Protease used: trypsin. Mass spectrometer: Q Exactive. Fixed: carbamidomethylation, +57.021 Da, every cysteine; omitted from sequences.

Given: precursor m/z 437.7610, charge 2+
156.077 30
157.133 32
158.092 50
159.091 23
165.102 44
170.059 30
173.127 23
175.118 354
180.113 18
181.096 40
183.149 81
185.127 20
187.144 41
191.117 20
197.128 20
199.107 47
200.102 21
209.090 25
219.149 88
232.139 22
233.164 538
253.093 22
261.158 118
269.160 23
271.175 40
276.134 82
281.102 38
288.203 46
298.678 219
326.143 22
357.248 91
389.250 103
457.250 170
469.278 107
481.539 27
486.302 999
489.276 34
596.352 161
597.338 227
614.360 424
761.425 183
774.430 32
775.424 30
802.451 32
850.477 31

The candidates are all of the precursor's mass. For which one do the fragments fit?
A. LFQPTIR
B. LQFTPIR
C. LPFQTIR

Answer: A, LFQPTIR.

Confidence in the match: 99%
Matched peaks: {"175.118": "y1", "288.203": "y2", "389.250": "y3", "486.302": "y4", "614.360": "y5", "761.425": "y6", "261.158": "b2", "158.092": "y1-NH3", "271.175": "y2-NH3", "469.278": "y4-NH3", "596.352": "y5-H2O", "597.338": "y5-NH3", "298.678": "y5-H2O^2", "233.164": "a2", "181.096": "int(PT-H2O)", "199.107": "int(PT)", "276.134": "int(FQ)"}